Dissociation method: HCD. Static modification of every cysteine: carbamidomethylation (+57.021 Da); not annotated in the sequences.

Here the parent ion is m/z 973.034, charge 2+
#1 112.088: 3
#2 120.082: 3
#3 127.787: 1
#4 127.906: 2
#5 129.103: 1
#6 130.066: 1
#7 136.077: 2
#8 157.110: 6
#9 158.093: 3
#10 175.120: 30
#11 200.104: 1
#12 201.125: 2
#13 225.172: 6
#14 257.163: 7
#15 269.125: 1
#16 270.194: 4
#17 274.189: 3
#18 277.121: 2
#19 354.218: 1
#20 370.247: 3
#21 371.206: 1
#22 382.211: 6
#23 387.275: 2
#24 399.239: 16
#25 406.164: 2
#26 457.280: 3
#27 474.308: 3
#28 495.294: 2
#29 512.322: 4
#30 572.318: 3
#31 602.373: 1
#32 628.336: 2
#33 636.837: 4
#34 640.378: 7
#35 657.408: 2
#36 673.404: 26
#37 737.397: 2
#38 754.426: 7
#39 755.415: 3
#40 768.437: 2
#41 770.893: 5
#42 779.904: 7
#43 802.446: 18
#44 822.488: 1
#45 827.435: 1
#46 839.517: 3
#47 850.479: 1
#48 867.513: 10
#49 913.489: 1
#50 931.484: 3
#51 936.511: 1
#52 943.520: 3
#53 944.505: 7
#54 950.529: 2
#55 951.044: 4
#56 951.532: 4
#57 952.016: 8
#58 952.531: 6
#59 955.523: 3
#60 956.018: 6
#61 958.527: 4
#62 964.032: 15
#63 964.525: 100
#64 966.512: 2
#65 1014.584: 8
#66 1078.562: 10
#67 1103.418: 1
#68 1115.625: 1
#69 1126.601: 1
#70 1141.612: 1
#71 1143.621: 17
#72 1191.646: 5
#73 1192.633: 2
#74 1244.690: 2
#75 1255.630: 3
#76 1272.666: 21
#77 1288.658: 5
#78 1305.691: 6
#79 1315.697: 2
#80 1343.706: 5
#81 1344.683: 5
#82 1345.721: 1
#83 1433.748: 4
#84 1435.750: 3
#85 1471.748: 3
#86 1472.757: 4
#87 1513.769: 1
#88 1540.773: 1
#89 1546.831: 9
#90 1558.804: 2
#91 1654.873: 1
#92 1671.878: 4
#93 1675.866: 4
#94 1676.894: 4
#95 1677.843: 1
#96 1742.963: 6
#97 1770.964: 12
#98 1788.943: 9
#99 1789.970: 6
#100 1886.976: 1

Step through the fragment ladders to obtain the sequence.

Precursor m/z = 973.034, charge = 2+, neutral mass = 1944.053 Da.

We read the y series from the C-terminus, starting from water plus a proton (19.018):
y1 175.120: +156.102 = R
y2 274.189: +99.069 = V
y3 387.275: +113.086 = L/I
y4 474.308: +87.033 = S
y5 602.373: +128.065 = Q
y6 673.404: +71.031 = A
y7 802.446: +129.042 = E
y8 931.484: +129.038 = E
y9 1078.562: +147.078 = F
y10 1191.646: +113.084 = L/I
y11 1305.691: +114.045 = N
y12 1433.748: +128.057 = Q
y13 1546.831: +113.083 = L/I
y14 1675.866: +129.035 = E
y15 1788.943: +113.077 = L/I
From the end of the y ladder to the whole peptide (MH+): 156.12 = R

b ions, from the N-terminus, starting at a proton (1.007):
b2 270.194: +269.187 = perhaps L/I + R (order unknown)
b3 399.239: +129.045 = E
b4 512.322: +113.083 = L/I
b5 640.378: +128.056 = Q
b6 754.426: +114.048 = N
b7 867.513: +113.087 = L/I
b8 1014.584: +147.071 = F
b9 1143.621: +129.037 = E
b10 1272.666: +129.045 = E
b11 1343.706: +71.040 = A
b12 1471.748: +128.042 = Q
b14 1671.878: +200.130 = perhaps L/I + S, or T + V (order unknown)
b15 1770.964: +99.086 = V
From the last b ion to the whole peptide (MH+ - H2O): 156.09 = R

For the matched peptide, RIEIQNIFEEAQSLVR, the calculated mass is 1944.043 Da. The masses do not tell L from I, so that choice is not read from the ladders.

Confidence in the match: 99%
Assigned peaks: 175.120 [y1] | 274.189 [y2] | 387.275 [y3] | 474.308 [y4] | 602.373 [y5] | 673.404 [y6] | 802.446 [y7] | 931.484 [y8] | 1078.562 [y9] | 1191.646 [y10] | 1305.691 [y11] | 1433.748 [y12] | 1546.831 [y13] | 1675.866 [y14] | 1788.943 [y15] | 270.194 [b2] | 399.239 [b3] | 512.322 [b4] | 640.378 [b5] | 754.426 [b6] | 867.513 [b7] | 1014.584 [b8] | 1143.621 [b9] | 572.318 [b9++] | 1272.666 [b10] | 636.837 [b10++] | 1343.706 [b11] | 1471.748 [b12] | 1558.804 [b13] | 779.904 [b13++] | 1671.878 [b14] | 1770.964 [b15] | 157.110 [y1-H2O] | 158.093 [y1-NH3] | 257.163 [y2-NH3] | 370.247 [y3-NH3] | 457.280 [y4-NH3] | 913.489 [y8-H2O] | 1288.658 [y11-NH3] | 382.211 [b3-NH3] | 495.294 [b4-NH3] | 737.397 [b6-NH3] | 850.479 [b7-NH3] | 1126.601 [b9-NH3] | 1255.630 [b10-NH3] | 1540.773 [b13-H2O] | 770.893 [b13-H2O++] | 1654.873 [b14-NH3] | 827.435 [b14-H2O++] | 839.517 [a7] | 1115.625 [a9] | 1742.963 [a15] | 964.032 [prec-H2O++] | 964.525 [prec-NH3++] | 200.104 [internal AQ] | 201.125 [internal SL] | 277.121 [internal FE] | 406.164 [internal FEE] | 112.088 [imm R-NH3] | 120.082 [imm F] | 1472.757 [b12 iso1]